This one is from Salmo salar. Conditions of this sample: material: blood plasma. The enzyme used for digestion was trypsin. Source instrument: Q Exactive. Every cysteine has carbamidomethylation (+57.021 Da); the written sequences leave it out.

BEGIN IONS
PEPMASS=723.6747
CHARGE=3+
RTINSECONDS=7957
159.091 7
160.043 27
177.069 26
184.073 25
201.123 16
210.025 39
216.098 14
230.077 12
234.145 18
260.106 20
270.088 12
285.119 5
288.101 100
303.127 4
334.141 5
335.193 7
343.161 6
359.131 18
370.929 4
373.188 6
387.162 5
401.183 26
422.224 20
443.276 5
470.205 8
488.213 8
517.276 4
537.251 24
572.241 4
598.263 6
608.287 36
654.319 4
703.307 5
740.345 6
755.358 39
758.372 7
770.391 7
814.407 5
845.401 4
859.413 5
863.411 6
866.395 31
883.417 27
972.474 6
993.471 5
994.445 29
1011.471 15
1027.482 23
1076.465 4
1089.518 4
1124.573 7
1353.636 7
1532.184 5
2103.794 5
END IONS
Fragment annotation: 160.043: b1; 201.123: int. LS; 216.098: int. SQ; 230.077: int. DN; 234.145: y2; 260.106: a2; 270.088: b2-H2O; 285.119: int. SQS-H2O; 288.101: b2; 303.127: int. SQS; 334.141: int. FAD; 335.193: y3; 343.161: int. LDN; 373.188: a3; 401.183: b3; 422.224: y4; 470.205: b4-H2O; 488.213: b4; 517.276: int. LQQF; 537.251: y5; 598.263: b5-H2O; 608.287: y6; 703.307: b6; 755.358: y7; 866.395: y8-NH3; 883.417: y8; 993.471: y9-H2O; 994.445: y9-NH3; 1011.471: y9; 1353.636: y12
Putative peptide: (+27.99)-MQLSQSLDNLQQFADSTSK (90%)
Calculated monoisotopic mass: 2168.0056 Da | Precursor mass error: -1.5 ppm | Explained intensity: 70% | Backbone bonds with an ion: 14 of 18 | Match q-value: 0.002 | Order not shown by the fragments: Q5-S6, D8-L10, S18-K19